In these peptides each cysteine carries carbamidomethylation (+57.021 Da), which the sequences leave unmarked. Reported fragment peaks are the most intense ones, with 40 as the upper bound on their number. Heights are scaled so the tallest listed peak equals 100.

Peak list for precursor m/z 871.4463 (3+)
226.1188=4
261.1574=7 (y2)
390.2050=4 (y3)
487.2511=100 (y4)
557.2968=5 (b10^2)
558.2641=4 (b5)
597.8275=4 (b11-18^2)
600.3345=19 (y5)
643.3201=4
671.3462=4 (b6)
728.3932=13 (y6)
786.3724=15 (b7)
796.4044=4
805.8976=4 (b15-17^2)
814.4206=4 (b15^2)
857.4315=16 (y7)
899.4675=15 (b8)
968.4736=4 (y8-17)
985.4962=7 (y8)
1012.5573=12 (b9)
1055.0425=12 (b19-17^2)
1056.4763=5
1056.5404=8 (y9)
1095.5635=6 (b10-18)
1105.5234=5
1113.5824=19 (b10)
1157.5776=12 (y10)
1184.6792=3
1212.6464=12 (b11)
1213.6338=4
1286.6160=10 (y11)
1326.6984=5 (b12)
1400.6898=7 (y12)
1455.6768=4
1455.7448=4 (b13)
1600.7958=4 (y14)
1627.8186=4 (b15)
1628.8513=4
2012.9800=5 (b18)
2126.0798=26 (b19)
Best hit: REGSQLDLLTVNETAQEQLPENK, very strong
Formula: C109H182N32O42; Monoisotopic mass: 2611.3089 Da; Intensity explained: 91%; Backbone bonds with an ion: 17 of 22

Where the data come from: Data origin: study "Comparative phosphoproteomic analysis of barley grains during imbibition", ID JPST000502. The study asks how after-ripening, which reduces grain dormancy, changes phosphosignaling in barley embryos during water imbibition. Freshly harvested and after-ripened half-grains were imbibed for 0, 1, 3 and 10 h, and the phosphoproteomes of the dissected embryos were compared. Embryos from imbibed half-grains were extracted in 8 M urea, digested with Lys-C and trypsin, and SDB-XC desalted. Phosphopeptides were enriched by HAMMOC titania tips and analysed by LC-MS/MS on a TripleTOF 5600. The proteins underwent trypsin digestion. Run on TripleTOF 5600.